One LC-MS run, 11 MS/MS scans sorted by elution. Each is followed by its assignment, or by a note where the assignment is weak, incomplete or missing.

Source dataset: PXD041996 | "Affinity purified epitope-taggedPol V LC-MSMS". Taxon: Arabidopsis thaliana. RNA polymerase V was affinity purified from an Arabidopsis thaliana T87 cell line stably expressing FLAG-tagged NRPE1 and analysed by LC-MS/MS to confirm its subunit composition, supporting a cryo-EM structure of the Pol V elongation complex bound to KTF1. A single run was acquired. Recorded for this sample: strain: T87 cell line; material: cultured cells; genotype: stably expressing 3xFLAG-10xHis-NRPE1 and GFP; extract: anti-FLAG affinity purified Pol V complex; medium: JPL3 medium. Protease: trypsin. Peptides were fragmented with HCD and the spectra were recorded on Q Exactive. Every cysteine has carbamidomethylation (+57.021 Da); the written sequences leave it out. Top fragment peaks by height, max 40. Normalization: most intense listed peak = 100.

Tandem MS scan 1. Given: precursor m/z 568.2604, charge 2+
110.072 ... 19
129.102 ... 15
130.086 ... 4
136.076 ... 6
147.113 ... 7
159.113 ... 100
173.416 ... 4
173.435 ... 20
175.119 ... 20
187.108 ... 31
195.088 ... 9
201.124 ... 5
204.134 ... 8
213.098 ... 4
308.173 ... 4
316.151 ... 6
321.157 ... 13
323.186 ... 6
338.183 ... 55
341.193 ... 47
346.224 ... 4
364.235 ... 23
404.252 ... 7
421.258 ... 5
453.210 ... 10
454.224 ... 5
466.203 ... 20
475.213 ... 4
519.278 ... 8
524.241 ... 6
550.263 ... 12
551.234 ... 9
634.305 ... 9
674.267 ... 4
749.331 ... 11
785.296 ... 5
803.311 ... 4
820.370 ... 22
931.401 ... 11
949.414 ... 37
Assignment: SVEADDDKEK [confident]
Theoretical neutral mass: 1134.5041 Da
Intensity explained: 49%
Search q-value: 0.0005
Fragment assignments:
110.072 ... 19 [?]
129.102 ... 15 [y1-H2O]
130.086 ... 4 [y1-NH3]
136.076 ... 6 [?]
147.113 ... 7 [y1]
159.113 ... 100 [a2]
173.416 ... 4 [?]
173.435 ... 20 [?]
175.119 ... 20 [?]
187.108 ... 31 [b2]
195.088 ... 9 [?]
201.124 ... 5 [?]
204.134 ... 8 [?]
213.098 ... 4 [?]
308.173 ... 4 [?]
316.151 ... 6 [b3]
321.157 ... 13 [?]
323.186 ... 6 [?]
338.183 ... 55 [?]
341.193 ... 47 [?]
346.224 ... 4 [?]
364.235 ... 23 [?]
404.252 ... 7 [y3]
421.258 ... 5 [?]
453.210 ... 10 [?]
454.224 ... 5 [?]
466.203 ... 20 [y8-H2O++]
475.213 ... 4 [y8++]
519.278 ... 8 [y4]
524.241 ... 6 [?]
550.263 ... 12 [?]
551.234 ... 9 [?]
634.305 ... 9 [y5]
674.267 ... 4 [?]
749.331 ... 11 [y6]
785.296 ... 5 [?]
803.311 ... 4 [?]
820.370 ... 22 [y7]
931.401 ... 11 [y8-H2O]
949.414 ... 37 [y8]

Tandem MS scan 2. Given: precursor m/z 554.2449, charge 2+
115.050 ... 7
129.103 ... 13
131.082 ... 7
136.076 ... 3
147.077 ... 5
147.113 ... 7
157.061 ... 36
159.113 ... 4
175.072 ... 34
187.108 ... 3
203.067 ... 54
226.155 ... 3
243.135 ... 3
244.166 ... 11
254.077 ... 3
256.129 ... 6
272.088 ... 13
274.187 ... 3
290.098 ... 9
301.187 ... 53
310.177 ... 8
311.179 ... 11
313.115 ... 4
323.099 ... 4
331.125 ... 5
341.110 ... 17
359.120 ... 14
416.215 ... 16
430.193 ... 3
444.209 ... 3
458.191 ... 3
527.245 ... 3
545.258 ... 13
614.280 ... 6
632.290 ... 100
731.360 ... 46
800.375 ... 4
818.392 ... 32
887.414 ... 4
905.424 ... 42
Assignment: SDSSVSEDGPK [confident]
Theoretical neutral mass: 1106.4728 Da
Intensity explained: 80%
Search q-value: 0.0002
Fragment assignments:
115.050 ... 7 [?]
129.103 ... 13 [y1-H2O]
131.082 ... 7 [?]
136.076 ... 3 [?]
147.077 ... 5 [?]
147.113 ... 7 [y1]
157.061 ... 36 [?]
159.113 ... 4 [internal SV-CO]
175.072 ... 34 [a2]
187.108 ... 3 [internal SV]
203.067 ... 54 [b2]
226.155 ... 3 [y2-H2O]
243.135 ... 3 [?]
244.166 ... 11 [y2]
254.077 ... 3 [?]
256.129 ... 6 [?]
272.088 ... 13 [b3-H2O]
274.187 ... 3 [?]
290.098 ... 9 [b3]
301.187 ... 53 [y3]
310.177 ... 8 [?]
311.179 ... 11 [?]
313.115 ... 4 [?]
323.099 ... 4 [?]
331.125 ... 5 [?]
341.110 ... 17 [?]
359.120 ... 14 [b4-H2O]
416.215 ... 16 [y4]
430.193 ... 3 [?]
444.209 ... 3 [y9-H2O++]
458.191 ... 3 [b5-H2O]
527.245 ... 3 [y5-H2O]
545.258 ... 13 [y5]
614.280 ... 6 [y6-H2O]
632.290 ... 100 [y6]
731.360 ... 46 [y7]
800.375 ... 4 [y8-H2O]
818.392 ... 32 [y8]
887.414 ... 4 [y9-H2O]
905.424 ... 42 [y9]

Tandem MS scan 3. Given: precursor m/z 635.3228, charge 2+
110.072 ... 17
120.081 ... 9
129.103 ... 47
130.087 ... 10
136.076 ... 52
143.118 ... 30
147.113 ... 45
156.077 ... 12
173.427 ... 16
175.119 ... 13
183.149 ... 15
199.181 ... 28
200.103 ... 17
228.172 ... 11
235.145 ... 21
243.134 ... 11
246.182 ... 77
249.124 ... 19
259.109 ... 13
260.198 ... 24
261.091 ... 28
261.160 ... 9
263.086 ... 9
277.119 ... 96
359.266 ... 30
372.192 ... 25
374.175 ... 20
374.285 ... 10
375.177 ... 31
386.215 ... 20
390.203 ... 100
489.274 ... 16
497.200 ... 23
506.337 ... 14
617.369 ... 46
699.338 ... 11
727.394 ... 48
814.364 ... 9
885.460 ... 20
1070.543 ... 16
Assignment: AQGQGTPLMPNR [probable]
Theoretical neutral mass: 1268.6296 Da
Intensity explained: 13%
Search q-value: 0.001
Fragment assignments:
110.072 ... 17 [?]
120.081 ... 9 [?]
129.103 ... 47 [?]
130.087 ... 10 [?]
136.076 ... 52 [?]
143.118 ... 30 [?]
147.113 ... 45 [?]
156.077 ... 12 [?]
173.427 ... 16 [?]
175.119 ... 13 [y1]
183.149 ... 15 [?]
199.181 ... 28 [?]
200.103 ... 17 [b2]
228.172 ... 11 [?]
235.145 ... 21 [?]
243.134 ... 11 [?]
246.182 ... 77 [?]
249.124 ... 19 [?]
259.109 ... 13 [?]
260.198 ... 24 [?]
261.091 ... 28 [?]
261.160 ... 9 [?]
263.086 ... 9 [?]
277.119 ... 96 [?]
359.266 ... 30 [?]
372.192 ... 25 [?]
374.175 ... 20 [?]
374.285 ... 10 [?]
375.177 ... 31 [?]
386.215 ... 20 [y3]
390.203 ... 100 [?]
489.274 ... 16 [?]
497.200 ... 23 [?]
506.337 ... 14 [?]
617.369 ... 46 [?]
699.338 ... 11 [?]
727.394 ... 48 [y6]
814.364 ... 9 [?]
885.460 ... 20 [y8]
1070.543 ... 16 [y10]

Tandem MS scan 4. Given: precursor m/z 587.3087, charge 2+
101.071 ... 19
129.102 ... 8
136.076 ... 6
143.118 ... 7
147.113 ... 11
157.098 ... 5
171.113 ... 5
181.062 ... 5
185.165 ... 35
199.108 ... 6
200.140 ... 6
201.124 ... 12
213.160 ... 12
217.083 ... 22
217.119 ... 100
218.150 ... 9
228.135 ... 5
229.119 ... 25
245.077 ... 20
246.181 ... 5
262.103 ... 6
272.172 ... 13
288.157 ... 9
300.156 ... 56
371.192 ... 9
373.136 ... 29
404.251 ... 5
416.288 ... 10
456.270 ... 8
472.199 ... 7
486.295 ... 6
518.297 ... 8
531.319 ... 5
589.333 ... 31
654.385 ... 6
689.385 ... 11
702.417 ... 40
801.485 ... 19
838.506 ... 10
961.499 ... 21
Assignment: DEQVIANSVAK [confident]
Theoretical neutral mass: 1172.6037 Da
Intensity explained: 39%
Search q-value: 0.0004
Fragment assignments:
101.071 ... 19 [immonium Q]
129.102 ... 8 [y1-H2O]
136.076 ... 6 [?]
143.118 ... 7 [?]
147.113 ... 11 [y1]
157.098 ... 5 [?]
171.113 ... 5 [?]
181.062 ... 5 [?]
185.165 ... 35 [?]
199.108 ... 6 [?]
200.140 ... 6 [y2-H2O]
201.124 ... 12 [y2-NH3]
213.160 ... 12 [?]
217.083 ... 22 [a2]
217.119 ... 100 [?]
218.150 ... 9 [y2]
228.135 ... 5 [?]
229.119 ... 25 [?]
245.077 ... 20 [b2]
246.181 ... 5 [?]
262.103 ... 6 [?]
272.172 ... 13 [?]
288.157 ... 9 [?]
300.156 ... 56 [?]
371.192 ... 9 [?]
373.136 ... 29 [b3]
404.251 ... 5 [y4]
416.288 ... 10 [?]
456.270 ... 8 [y9-H2O++]
472.199 ... 7 [?]
486.295 ... 6 [?]
518.297 ... 8 [y5]
531.319 ... 5 [?]
589.333 ... 31 [y6]
654.385 ... 6 [?]
689.385 ... 11 [?]
702.417 ... 40 [y7]
801.485 ... 19 [y8]
838.506 ... 10 [?]
961.499 ... 21 [?]

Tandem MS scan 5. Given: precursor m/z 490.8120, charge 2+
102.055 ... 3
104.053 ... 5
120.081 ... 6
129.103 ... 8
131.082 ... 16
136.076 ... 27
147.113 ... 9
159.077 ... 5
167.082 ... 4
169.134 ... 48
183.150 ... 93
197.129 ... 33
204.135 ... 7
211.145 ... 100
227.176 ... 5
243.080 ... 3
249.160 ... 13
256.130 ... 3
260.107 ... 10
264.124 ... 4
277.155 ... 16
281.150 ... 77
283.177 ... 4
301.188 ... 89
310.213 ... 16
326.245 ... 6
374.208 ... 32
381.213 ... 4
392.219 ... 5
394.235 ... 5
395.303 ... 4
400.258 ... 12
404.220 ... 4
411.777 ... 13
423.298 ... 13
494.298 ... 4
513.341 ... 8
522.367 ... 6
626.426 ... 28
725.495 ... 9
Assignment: SAPVIIVPGK [confident]
Theoretical neutral mass: 979.6066 Da
Intensity explained: 33%
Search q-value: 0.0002
Fragment assignments:
102.055 ... 3 [?]
104.053 ... 5 [?]
120.081 ... 6 [?]
129.103 ... 8 [y1-H2O]
131.082 ... 16 [a2]
136.076 ... 27 [?]
147.113 ... 9 [y1]
159.077 ... 5 [b2]
167.082 ... 4 [?]
169.134 ... 48 [?]
183.150 ... 93 [?]
197.129 ... 33 [?]
204.135 ... 7 [y2]
211.145 ... 100 [?]
227.176 ... 5 [?]
243.080 ... 3 [?]
249.160 ... 13 [?]
256.130 ... 3 [b3]
260.107 ... 10 [?]
264.124 ... 4 [?]
277.155 ... 16 [?]
281.150 ... 77 [?]
283.177 ... 4 [y3-H2O]
301.188 ... 89 [y3]
310.213 ... 16 [internal PVI]
326.245 ... 6 [internal VII]
374.208 ... 32 [?]
381.213 ... 4 [?]
392.219 ... 5 [?]
394.235 ... 5 [?]
395.303 ... 4 [?]
400.258 ... 12 [y4]
404.220 ... 4 [?]
411.777 ... 13 [y8++]
423.298 ... 13 [internal PVII]
494.298 ... 4 [?]
513.341 ... 8 [y5]
522.367 ... 6 [internal PVIIV]
626.426 ... 28 [y6]
725.495 ... 9 [y7]

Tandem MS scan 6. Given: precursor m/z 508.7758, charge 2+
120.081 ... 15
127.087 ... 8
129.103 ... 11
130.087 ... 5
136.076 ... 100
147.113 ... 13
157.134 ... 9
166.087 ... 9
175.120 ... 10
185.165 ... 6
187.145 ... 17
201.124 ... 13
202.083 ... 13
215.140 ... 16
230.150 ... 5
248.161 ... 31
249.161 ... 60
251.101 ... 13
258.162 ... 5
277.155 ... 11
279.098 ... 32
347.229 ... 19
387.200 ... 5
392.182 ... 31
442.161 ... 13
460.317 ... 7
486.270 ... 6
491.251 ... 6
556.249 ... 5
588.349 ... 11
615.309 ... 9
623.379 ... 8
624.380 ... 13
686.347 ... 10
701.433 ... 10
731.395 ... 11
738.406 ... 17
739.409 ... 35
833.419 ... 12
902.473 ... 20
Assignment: VWEDVAGIK [probable]
Theoretical neutral mass: 1015.5338 Da
Intensity explained: 8%
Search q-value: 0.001
Fragment assignments:
120.081 ... 15 [?]
127.087 ... 8 [?]
129.103 ... 11 [y1-H2O]
130.087 ... 5 [y1-NH3]
136.076 ... 100 [?]
147.113 ... 13 [y1]
157.134 ... 9 [?]
166.087 ... 9 [?]
175.120 ... 10 [?]
185.165 ... 6 [?]
187.145 ... 17 [?]
201.124 ... 13 [?]
202.083 ... 13 [?]
215.140 ... 16 [?]
230.150 ... 5 [?]
248.161 ... 31 [?]
249.161 ... 60 [?]
251.101 ... 13 [?]
258.162 ... 5 [a2]
277.155 ... 11 [?]
279.098 ... 32 [?]
347.229 ... 19 [?]
387.200 ... 5 [a3]
392.182 ... 31 [?]
442.161 ... 13 [?]
460.317 ... 7 [?]
486.270 ... 6 [?]
491.251 ... 6 [?]
556.249 ... 5 [?]
588.349 ... 11 [?]
615.309 ... 9 [?]
623.379 ... 8 [?]
624.380 ... 13 [?]
686.347 ... 10 [?]
701.433 ... 10 [?]
731.395 ... 11 [y7]
738.406 ... 17 [?]
739.409 ... 35 [?]
833.419 ... 12 [?]
902.473 ... 20 [?]
Another precursor seems to contribute: LYDYLVTK, 2+, precursor 507.78. Ions: y2 248.161, b2 277.155, y3 347.229, b3 392.182, y5 623.379, y6 738.406

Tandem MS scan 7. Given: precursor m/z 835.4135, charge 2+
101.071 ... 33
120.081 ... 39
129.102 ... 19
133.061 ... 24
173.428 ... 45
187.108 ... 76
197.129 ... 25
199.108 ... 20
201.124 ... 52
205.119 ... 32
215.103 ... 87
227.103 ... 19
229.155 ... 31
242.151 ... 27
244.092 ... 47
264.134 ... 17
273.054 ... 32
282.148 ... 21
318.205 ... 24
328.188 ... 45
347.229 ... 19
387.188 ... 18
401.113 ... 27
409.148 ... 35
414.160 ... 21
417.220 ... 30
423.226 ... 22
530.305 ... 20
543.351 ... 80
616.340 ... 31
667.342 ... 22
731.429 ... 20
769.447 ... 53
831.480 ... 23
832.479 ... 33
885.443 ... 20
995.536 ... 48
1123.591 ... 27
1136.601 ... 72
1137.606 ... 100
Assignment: QGNSGIVEFAYQQTK [possible]
Fragment assignments:
101.071 ... 33 [a1]
120.081 ... 39 [immonium F]
129.102 ... 19 [y1-H2O]
133.061 ... 24 [?]
173.428 ... 45 [?]
187.108 ... 76 [?]
197.129 ... 25 [?]
199.108 ... 20 [?]
201.124 ... 52 [?]
205.119 ... 32 [?]
215.103 ... 87 [?]
227.103 ... 19 [?]
229.155 ... 31 [?]
242.151 ... 27 [?]
244.092 ... 47 [?]
264.134 ... 17 [?]
273.054 ... 32 [?]
282.148 ... 21 [?]
318.205 ... 24 [?]
328.188 ... 45 [?]
347.229 ... 19 [?]
387.188 ... 18 [?]
401.113 ... 27 [?]
409.148 ... 35 [?]
414.160 ... 21 [?]
417.220 ... 30 [?]
423.226 ... 22 [?]
530.305 ... 20 [?]
543.351 ... 80 [?]
616.340 ... 31 [?]
667.342 ... 22 [y5]
731.429 ... 20 [?]
769.447 ... 53 [?]
831.480 ... 23 [?]
832.479 ... 33 [?]
885.443 ... 20 [y7]
995.536 ... 48 [?]
1123.591 ... 27 [?]
1136.601 ... 72 [?]
1137.606 ... 100 [?]

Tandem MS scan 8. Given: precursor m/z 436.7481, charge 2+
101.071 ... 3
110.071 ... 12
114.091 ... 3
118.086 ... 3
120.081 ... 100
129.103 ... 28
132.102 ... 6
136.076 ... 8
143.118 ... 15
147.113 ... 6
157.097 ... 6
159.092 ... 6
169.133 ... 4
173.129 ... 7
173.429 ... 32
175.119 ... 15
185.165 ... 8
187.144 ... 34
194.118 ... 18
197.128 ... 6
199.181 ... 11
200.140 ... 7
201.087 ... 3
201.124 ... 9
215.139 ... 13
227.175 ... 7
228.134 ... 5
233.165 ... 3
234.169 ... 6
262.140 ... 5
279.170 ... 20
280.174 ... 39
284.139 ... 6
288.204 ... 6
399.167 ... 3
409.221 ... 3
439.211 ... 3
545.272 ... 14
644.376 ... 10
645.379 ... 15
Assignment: TLLPWDK [possible]; else TLIPWDK [possible]
Mass alone cannot separate the I and L versions.
Fragment assignments for the leading candidate:
101.071 ... 3 [?]
110.071 ... 12 [?]
114.091 ... 3 [?]
118.086 ... 3 [?]
120.081 ... 100 [?]
129.103 ... 28 [y1-H2O]
132.102 ... 6 [?]
136.076 ... 8 [?]
143.118 ... 15 [?]
147.113 ... 6 [y1]
157.097 ... 6 [?]
159.092 ... 6 [immonium W]
169.133 ... 4 [?]
173.129 ... 7 [?]
173.429 ... 32 [?]
175.119 ... 15 [?]
185.165 ... 8 [?]
187.144 ... 34 [a2]
194.118 ... 18 [?]
197.128 ... 6 [b2-H2O]
199.181 ... 11 [?]
200.140 ... 7 [?]
201.087 ... 3 [?]
201.124 ... 9 [?]
215.139 ... 13 [b2]
227.175 ... 7 [?]
228.134 ... 5 [?]
233.165 ... 3 [?]
234.169 ... 6 [?]
262.140 ... 5 [y2]
279.170 ... 20 [?]
280.174 ... 39 [?]
284.139 ... 6 [?]
288.204 ... 6 [?]
399.167 ... 3 [?]
409.221 ... 3 [?]
439.211 ... 3 [?]
545.272 ... 14 [y4]
644.376 ... 10 [?]
645.379 ... 15 [?]

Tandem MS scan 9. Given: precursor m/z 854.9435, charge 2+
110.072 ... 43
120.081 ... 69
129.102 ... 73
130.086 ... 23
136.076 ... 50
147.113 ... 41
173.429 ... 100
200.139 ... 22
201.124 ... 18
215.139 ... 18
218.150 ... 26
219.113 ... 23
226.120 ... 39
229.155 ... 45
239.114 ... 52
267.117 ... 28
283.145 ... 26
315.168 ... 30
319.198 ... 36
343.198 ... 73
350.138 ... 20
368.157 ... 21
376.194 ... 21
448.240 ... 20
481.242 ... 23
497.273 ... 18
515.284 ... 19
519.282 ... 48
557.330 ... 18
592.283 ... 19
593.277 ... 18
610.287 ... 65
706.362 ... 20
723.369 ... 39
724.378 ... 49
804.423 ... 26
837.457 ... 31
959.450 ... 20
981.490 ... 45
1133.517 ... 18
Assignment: KADSINVSEFVAETAK [confident]
Theoretical neutral mass: 1707.8679 Da
Intensity explained: 35%
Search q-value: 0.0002
Fragment assignments:
110.072 ... 43 [?]
120.081 ... 69 [immonium F]
129.102 ... 73 [y1-H2O]
130.086 ... 23 [y1-NH3]
136.076 ... 50 [?]
147.113 ... 41 [y1]
173.429 ... 100 [?]
200.139 ... 22 [b2]
201.124 ... 18 [y2-NH3]
215.139 ... 18 [?]
218.150 ... 26 [y2]
219.113 ... 23 [?]
226.120 ... 39 [?]
229.155 ... 45 [?]
239.114 ... 52 [?]
267.117 ... 28 [?]
283.145 ... 26 [?]
315.168 ... 30 [b3]
319.198 ... 36 [y3]
343.198 ... 73 [?]
350.138 ... 20 [?]
368.157 ... 21 [?]
376.194 ... 21 [?]
448.240 ... 20 [y4]
481.242 ... 23 [?]
497.273 ... 18 [b5-H2O]
515.284 ... 19 [b5]
519.282 ... 48 [y5]
557.330 ... 18 [?]
592.283 ... 19 [?]
593.277 ... 18 [?]
610.287 ... 65 [?]
706.362 ... 20 [?]
723.369 ... 39 [?]
724.378 ... 49 [?]
804.423 ... 26 [?]
837.457 ... 31 [?]
959.450 ... 20 [?]
981.490 ... 45 [y9]
1133.517 ... 18 [?]

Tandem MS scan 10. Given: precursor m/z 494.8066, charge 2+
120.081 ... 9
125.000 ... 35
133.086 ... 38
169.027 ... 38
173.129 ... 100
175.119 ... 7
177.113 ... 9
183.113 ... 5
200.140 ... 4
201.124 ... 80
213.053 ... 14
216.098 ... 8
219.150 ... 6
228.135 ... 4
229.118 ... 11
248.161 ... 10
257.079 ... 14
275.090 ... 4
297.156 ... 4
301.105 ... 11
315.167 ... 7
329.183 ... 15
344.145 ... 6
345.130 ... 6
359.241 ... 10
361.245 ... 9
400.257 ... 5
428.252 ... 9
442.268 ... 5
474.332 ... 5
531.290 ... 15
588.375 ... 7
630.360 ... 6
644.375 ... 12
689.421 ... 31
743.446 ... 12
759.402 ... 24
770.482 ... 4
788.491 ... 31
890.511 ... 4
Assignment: SLVTNLLTK [confident]
Theoretical neutral mass: 987.5964 Da
Intensity explained: 53%
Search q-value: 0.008
Fragment assignments:
120.081 ... 9 [?]
125.000 ... 35 [?]
133.086 ... 38 [?]
169.027 ... 38 [?]
173.129 ... 100 [a2]
175.119 ... 7 [?]
177.113 ... 9 [?]
183.113 ... 5 [b2-H2O]
200.140 ... 4 [internal NL-CO]
201.124 ... 80 [b2]
213.053 ... 14 [?]
216.098 ... 8 [internal TN]
219.150 ... 6 [?]
228.135 ... 4 [internal NL]
229.118 ... 11 [?]
248.161 ... 10 [y2]
257.079 ... 14 [?]
275.090 ... 4 [?]
297.156 ... 4 [internal VTN-H2O]
301.105 ... 11 [?]
315.167 ... 7 [internal VTN]
329.183 ... 15 [internal TNL]
344.145 ... 6 [?]
345.130 ... 6 [?]
359.241 ... 10 [?]
361.245 ... 9 [y3]
400.257 ... 5 [?]
428.252 ... 9 [internal LVTN]
442.268 ... 5 [internal TNLL]
474.332 ... 5 [y4]
531.290 ... 15 [?]
588.375 ... 7 [y5]
630.360 ... 6 [?]
644.375 ... 12 [?]
689.421 ... 31 [y6]
743.446 ... 12 [?]
759.402 ... 24 [?]
770.482 ... 4 [y7-H2O]
788.491 ... 31 [y7]
890.511 ... 4 [?]

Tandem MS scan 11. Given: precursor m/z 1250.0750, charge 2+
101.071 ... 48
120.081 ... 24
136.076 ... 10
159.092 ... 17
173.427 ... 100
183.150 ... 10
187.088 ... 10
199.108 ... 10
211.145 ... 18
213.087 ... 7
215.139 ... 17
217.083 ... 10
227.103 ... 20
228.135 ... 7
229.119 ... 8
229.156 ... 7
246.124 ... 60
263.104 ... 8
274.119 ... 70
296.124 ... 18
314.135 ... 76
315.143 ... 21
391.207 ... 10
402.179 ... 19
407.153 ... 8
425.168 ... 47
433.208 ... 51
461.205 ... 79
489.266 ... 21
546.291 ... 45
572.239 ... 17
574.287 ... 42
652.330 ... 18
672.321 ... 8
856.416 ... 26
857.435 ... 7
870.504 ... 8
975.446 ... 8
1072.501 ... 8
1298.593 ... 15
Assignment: SWQPTDFLPEPESEGFYDQVK [probable]
Theoretical neutral mass: 2498.1278 Da
Intensity explained: 57%
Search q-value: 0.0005
Fragment assignments:
101.071 ... 48 [immonium Q]
120.081 ... 24 [immonium F]
136.076 ... 10 [immonium Y]
159.092 ... 17 [immonium W]
173.427 ... 100 [?]
183.150 ... 10 [?]
187.088 ... 10 [?]
199.108 ... 10 [?]
211.145 ... 18 [?]
213.087 ... 7 [?]
215.139 ... 17 [?]
217.083 ... 10 [?]
227.103 ... 20 [?]
228.135 ... 7 [?]
229.119 ... 8 [?]
229.156 ... 7 [y2-NH3]
246.124 ... 60 [a2]
263.104 ... 8 [?]
274.119 ... 70 [b2]
296.124 ... 18 [internal PTD-H2O]
314.135 ... 76 [internal PTD]
315.143 ... 21 [?]
391.207 ... 10 [?]
402.179 ... 19 [b3]
407.153 ... 8 [internal YDQ]
425.168 ... 47 [?]
433.208 ... 51 [?]
461.205 ... 79 [internal PTDF]
489.266 ... 21 [y4]
546.291 ... 45 [?]
572.239 ... 17 [?]
574.287 ... 42 [internal PTDFL]
652.330 ... 18 [y5]
672.321 ... 8 [?]
856.416 ... 26 [y7]
857.435 ... 7 [?]
870.504 ... 8 [?]
975.446 ... 8 [b8]
1072.501 ... 8 [b9]
1298.593 ... 15 [b11]